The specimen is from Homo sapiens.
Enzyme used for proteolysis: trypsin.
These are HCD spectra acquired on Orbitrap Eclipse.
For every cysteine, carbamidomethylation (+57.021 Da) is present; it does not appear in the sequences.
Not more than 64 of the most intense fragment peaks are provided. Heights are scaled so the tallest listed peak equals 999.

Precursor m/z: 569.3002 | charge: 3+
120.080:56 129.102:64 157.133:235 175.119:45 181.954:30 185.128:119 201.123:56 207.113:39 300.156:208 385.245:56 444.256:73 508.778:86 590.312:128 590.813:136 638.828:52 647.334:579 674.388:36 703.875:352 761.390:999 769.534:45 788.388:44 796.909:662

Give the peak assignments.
[(175.119, "y1"), (674.388, "y6"), (444.256, "y8(2+)"), (508.778, "y9(2+)"), (590.312, "y10(2+)"), (647.334, "y11(2+)"), (703.875, "y12(2+)"), (761.390, "y13(2+)"), (796.909, "y14(2+)"), (185.128, "b2"), (300.156, "b3"), (638.828, "y11-NH3(2+)"), (788.388, "y14-NH3(2+)"), (157.133, "a2"), (590.813, "y10(2+) 13C")]

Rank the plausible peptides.
LADINYEGRLEAVSR, 99%